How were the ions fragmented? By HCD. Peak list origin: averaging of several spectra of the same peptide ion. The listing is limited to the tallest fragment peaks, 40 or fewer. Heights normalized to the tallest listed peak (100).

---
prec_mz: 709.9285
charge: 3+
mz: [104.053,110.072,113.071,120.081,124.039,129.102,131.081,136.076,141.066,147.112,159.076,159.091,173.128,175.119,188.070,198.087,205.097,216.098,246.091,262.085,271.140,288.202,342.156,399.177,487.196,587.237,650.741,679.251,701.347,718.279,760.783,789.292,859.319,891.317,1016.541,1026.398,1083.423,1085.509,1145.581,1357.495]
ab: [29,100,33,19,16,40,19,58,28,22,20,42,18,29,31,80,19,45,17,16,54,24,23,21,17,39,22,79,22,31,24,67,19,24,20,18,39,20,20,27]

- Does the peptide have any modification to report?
  Yes (oxidation on M6 and carbamidomethylation on C11).

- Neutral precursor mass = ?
  A neutral mass of 2126.764 Da follows from (m/z − 1.00728) × 3.

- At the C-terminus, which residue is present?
  Tryptophan (W)

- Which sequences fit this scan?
  1) GTGMGM[Oxidation]GYGGC[Carbamidomethyl]GGGGHMGMGHW 0.95

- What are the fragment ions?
  104.053 -> imm M; 110.072 -> imm H; 131.081 -> a2+; 136.076 -> imm Y; 141.066 -> b2-H2O+; 159.076 -> b2+; 159.091 -> imm W; 198.087 -> b3-H2O+; 205.097 -> y1+; 216.098 -> b3+; 246.091 -> int GMG; 262.085 -> int GM[Oxidation]G; 342.156 -> y2+; 399.177 -> y3+; 487.196 -> b6-CH4SO+; 587.237 -> y5+; 650.741 -> y13++; 679.251 -> y14++; 718.279 -> y6+; 760.783 -> y15++; 789.292 -> y16++; 859.319 -> y18-CH4SO++; 891.317 -> y18++; 1026.398 -> y10+; 1083.423 -> y11+; 1357.495 -> y14+

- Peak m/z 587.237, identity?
  The peak at m/z 587.237 is assigned to y5+, which represents the last 5 residues (GMGHW), charge 1+.

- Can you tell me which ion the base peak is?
  The ion imm H gives the peak at m/z 110.072; it corresponds to the immonium ion of histidine.

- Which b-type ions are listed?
  b2 and b3.